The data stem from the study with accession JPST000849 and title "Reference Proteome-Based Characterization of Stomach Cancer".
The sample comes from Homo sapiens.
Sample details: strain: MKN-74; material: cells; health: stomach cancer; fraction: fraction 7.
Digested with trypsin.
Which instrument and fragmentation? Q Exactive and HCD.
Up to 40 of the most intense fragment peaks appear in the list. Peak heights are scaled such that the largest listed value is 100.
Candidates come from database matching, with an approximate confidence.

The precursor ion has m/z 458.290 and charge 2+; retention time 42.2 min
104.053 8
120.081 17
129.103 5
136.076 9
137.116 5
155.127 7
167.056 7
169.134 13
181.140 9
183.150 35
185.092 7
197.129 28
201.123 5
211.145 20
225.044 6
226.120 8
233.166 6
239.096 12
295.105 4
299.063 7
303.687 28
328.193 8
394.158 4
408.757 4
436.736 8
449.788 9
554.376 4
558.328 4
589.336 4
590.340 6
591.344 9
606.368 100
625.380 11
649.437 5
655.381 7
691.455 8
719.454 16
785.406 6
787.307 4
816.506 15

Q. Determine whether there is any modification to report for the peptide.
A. Yes, as follows: a heavy SILAC label on R8.

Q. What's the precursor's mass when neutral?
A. 914.565 Da, found by subtracting 1.00728 from the m/z and multiplying the difference by 2.

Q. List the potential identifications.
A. VPIPQVTR[Label:13C(6)] 0.98

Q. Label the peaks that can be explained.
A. y5 (606.368), PI-CO internal (183.150), b2 (197.129), y5++ (303.687), PI internal (211.145), y6 (719.454), y7 (816.506), a2 (169.134), y1 (181.140), PQ internal (226.120), VT internal (201.123), y7++ (408.757)